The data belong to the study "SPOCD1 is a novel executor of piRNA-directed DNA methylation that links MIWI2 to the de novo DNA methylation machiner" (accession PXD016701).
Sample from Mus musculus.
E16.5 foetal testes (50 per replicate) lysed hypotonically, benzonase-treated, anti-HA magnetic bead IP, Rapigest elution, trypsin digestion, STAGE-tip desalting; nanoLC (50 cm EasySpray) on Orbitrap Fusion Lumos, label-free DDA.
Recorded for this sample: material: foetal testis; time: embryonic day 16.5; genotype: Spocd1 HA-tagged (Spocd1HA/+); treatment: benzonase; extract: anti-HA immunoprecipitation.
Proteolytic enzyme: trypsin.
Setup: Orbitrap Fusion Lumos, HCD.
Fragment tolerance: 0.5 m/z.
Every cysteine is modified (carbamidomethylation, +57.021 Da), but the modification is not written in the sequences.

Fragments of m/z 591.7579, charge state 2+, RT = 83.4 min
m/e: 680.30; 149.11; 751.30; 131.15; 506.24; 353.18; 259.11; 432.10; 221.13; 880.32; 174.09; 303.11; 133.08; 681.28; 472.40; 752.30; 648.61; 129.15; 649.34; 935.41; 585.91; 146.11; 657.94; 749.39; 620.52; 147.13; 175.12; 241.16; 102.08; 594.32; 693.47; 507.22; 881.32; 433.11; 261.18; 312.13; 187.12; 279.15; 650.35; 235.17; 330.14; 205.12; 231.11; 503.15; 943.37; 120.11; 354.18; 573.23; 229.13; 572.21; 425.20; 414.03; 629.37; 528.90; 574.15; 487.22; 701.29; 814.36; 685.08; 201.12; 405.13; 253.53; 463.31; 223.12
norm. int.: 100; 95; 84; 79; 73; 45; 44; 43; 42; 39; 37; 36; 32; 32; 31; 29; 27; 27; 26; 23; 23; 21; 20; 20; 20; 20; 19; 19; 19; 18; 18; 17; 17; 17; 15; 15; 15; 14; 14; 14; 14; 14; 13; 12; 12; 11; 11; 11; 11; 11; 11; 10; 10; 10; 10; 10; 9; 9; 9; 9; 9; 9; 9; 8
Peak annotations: {"175.12": "y1 +R", "506.24": "y4 +PSF", "680.30": "y6 +SS", "751.30": "y7 +A", "880.32": "y8 +E", "174.09": "b1 +[Acetyl]-M", "303.11": "b2 +E", "432.10": "b3 +E", "503.15": "b4 +A", "414.03": "b3-H2O", "572.21": "b5-H2O", "146.11": "a1", "120.11": "imm. F", "433.11": "b3 isotope", "507.22": "y4 isotope", "681.28": "y6 isotope", "752.30": "y7 isotope", "881.32": "y8 isotope"}
Likeliest peptide: [Acetyl]-MEEASSPSFR (very high)
Modified residues: acetylation on the N-terminus
Molecular formula: C49H75N13O19S
Calculated mass: 1181.5023 Da
Error: -0.9 ppm
Matched intensity: 39%
Bond coverage: 6 of 9
From protein: SPOC domain-containing protein 1 (Spocd1, B1ASB6)